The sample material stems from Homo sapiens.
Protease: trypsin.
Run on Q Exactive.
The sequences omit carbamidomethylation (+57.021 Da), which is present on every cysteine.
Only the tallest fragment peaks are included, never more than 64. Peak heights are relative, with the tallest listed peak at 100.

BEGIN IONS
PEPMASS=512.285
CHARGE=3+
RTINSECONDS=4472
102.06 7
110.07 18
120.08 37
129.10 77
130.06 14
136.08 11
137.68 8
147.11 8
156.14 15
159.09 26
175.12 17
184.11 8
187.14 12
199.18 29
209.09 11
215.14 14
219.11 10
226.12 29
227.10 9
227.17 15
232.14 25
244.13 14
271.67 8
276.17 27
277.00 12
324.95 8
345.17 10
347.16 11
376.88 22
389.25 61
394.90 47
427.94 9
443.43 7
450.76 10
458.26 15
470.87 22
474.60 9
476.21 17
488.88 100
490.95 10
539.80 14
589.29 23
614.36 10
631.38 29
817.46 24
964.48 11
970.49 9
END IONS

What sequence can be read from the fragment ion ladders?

The precursor at m/z 512.285 with charge 3+ has a neutral mass of 1533.833 Da.

y series, read from the C-terminus, beginning at water plus a proton (19.018):
y1 175.12: +156.10 = R
y2 276.17: +101.05 = T
y3 389.25: +113.08 = L/I
y? 631.38: +242.13 = perhaps E + L/I, or K + N (order unknown)
y? 817.46: +186.08 = W
End of the y ladder to MH+: 717.38 = a stretch that the mass alone does not identify

b series, read from the N-terminus, beginning at a proton (1.007):
b2 244.13: +243.12 = perhaps D + K, or R + S (order unknown)
b3 345.17: +101.04 = T
b4 458.26: +113.09 = L/I

Between the cleavages of b 458.26 and y 817.46, by the precursor mass: 260.13 = perhaps L/I + M(+15.99), or P + Y (order unknown)

Together the steps give {243.12}TL{260.13}W{242.13}LTR, with each open stretch written as its mass. Any L could be I.

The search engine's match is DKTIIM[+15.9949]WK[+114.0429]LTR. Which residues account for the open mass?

243.12 = DK (calculated 243.122)
260.13 = IM[+15.9949] (calculated 260.119)
242.13 = K[+114.0429] (calculated 242.138)
Its calculated mass is 1533.834 Da, and the precursor gives 1533.833.

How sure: confident
What each peak is: W immonium at 159.09, y1 at 175.12, b2-H2O at 226.12, b2-NH3 at 227.10, b2 at 244.13, y2 at 276.17, b3 at 345.17, y3 at 389.25, b4 at 458.26, precursor-CH4SO(3+) at 490.95, y4-NH3 at 614.36, y4 at 631.38, y5 at 817.46